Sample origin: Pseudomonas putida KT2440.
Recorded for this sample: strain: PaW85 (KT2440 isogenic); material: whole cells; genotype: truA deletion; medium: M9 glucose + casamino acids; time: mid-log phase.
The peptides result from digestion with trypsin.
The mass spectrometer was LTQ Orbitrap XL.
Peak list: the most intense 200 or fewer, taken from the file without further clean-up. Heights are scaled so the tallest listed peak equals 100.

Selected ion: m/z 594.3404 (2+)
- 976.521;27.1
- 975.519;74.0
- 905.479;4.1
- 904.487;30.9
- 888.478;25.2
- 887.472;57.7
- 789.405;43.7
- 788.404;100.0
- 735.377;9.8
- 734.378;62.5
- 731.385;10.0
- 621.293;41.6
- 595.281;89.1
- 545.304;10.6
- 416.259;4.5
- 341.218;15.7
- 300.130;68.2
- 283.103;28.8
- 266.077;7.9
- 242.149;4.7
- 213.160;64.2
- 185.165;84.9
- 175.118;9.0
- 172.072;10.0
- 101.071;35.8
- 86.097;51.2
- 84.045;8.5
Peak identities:
185.165	a2
975.519	y10
213.160	b2
734.378	y7
86.097	immonium L/I
621.293	y6
904.487	y9
976.521	y10+i
341.218	b4
735.377	y7+i
175.118	y1
242.149	int. LAG
Plausible peptides:
  VLAGIINSSTGR	99%
Error: -0.6 ppm; Explained intensity: 49%; Bond coverage: 6 of 11; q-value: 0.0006; Order not shown by the fragments: V1-L2, N7-G11
Apparently also in the isolation window: NGQVGWELQR (2+, m/z 593.80): b2 172.072, b3 300.130, y3 416.259, y4 545.304, y5 731.385, y6 788.404, y7 887.472